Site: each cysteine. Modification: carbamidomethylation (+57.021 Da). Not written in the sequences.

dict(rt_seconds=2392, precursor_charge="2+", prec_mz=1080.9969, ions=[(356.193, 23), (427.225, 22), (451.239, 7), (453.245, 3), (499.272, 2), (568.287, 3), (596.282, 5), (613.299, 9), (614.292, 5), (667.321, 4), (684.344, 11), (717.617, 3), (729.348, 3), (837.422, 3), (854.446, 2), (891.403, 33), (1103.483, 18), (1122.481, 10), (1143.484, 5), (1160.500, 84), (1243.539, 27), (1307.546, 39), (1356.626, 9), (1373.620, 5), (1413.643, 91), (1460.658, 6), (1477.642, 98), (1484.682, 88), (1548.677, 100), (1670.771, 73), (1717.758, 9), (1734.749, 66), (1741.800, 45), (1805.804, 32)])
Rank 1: NLQAWAGLM[+15.9949]GPDYNYFER (secure)
Mods: oxidation on M9 | Chemical formula: C98H137N25O29S | Monoisotopic mass: 2159.9735 Da | Intensity explained: 88% | Cleavages seen: 10 of 17 | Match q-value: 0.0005 | From protein: PLAT domain-containing protein 1 (PLAT1, O65660) | Location: 65-82 | Species: Arabidopsis thaliana
Marked peaks: 356.19 b3, 427.23 b4, 451.24 y3, 596.28 b5-NH3, 613.30 b5, 614.29 y4, 667.32 b6-NH3, 684.34 b6, 837.42 b8-NH3, 854.45 b8, 891.40 y6, 1103.48 y8, 1143.48 y9-NH3, 1160.50 y9, 1243.54 y10-CH4SO, 1307.55 y10, 1356.63 y11-CH4SO, 1413.64 y12-CH4SO, 1477.64 y12, 1484.68 y13-CH4SO, 1548.68 y13, 1717.76 y14-NH3, 1734.75 y14, 1741.80 y15-CH4SO, 1805.80 y15

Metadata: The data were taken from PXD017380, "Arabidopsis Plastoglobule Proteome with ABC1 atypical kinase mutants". Sample origin: Arabidopsis thaliana. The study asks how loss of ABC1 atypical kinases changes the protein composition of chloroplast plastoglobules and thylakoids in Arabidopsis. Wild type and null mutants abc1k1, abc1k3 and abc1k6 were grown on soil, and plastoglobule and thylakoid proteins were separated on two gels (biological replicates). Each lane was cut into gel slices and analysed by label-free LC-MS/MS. Conditions of this sample: strain: Col-0; time: 2.5 weeks growth; medium: soil, 16 hour photoperiod. Digestion: trypsin. Analysis was carried out on Q Exactive.